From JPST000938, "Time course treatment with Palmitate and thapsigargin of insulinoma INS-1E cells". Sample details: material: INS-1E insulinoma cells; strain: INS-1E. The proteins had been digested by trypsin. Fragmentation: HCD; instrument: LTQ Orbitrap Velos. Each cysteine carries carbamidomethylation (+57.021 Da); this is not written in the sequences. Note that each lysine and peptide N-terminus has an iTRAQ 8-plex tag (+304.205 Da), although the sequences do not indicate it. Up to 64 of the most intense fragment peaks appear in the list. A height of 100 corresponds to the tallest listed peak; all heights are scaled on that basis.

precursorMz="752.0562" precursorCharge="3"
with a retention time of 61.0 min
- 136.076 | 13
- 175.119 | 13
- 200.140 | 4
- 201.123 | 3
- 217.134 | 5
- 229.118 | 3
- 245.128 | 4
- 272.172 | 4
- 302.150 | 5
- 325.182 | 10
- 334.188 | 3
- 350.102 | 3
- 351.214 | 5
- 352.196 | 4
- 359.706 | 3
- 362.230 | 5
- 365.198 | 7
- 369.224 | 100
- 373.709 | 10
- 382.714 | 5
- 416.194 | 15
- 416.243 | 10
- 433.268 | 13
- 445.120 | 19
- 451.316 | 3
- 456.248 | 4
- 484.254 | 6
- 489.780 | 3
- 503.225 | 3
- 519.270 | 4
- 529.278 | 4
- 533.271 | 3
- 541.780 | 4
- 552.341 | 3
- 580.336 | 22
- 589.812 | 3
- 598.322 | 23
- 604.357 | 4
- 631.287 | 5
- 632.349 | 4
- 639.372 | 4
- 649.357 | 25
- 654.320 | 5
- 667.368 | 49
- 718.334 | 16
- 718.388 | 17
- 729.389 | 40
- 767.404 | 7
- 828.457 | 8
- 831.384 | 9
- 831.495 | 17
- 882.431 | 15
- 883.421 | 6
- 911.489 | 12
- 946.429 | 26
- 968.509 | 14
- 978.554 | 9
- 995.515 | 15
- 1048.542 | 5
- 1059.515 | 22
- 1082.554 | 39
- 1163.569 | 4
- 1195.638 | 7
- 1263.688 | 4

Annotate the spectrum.
175.119: y1, 272.172: y2, 369.224: y3, 484.254: y4, 631.287: y5, 831.384: y7, 946.429: y8, 1059.515: y9, 362.230: b1, 433.268: b2, 580.336: b3, 667.368: b4, 911.489: b6, 968.509: b7, 1082.554: b8, 1195.638: b9, 351.214: y3-H2O, 352.196: y3-NH3, 654.320: y6-CH4SO, 767.404: y7-CH4SO, 882.431: y8-CH4SO, 995.515: y9-CH4SO, 649.357: b4-H2O, 552.341: a3, 639.372: a4, 201.123: int(LS), 217.134: int(PF-CO), 229.118: int(ID), 245.128: int(PF), 302.150: int(PFG), 350.102: int(SM(ox)D), 416.194: int(PFGN), 456.248: int(NIID), 529.278: int(PFGNI), 883.421: y8-CH4SO 13C

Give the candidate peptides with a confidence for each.
GAFSPFGNIIDLSM(ox)DPPR
Confidence in the match: 99%
Probably mixed in: EGINIFLDGYVPTENLR (3+, m/z 752.07): 604.357: b3, 729.389: y6, 828.457: y7, 831.495: b5, 978.554: b6, 1048.542: y9, 1163.569: y10, 1263.688: b9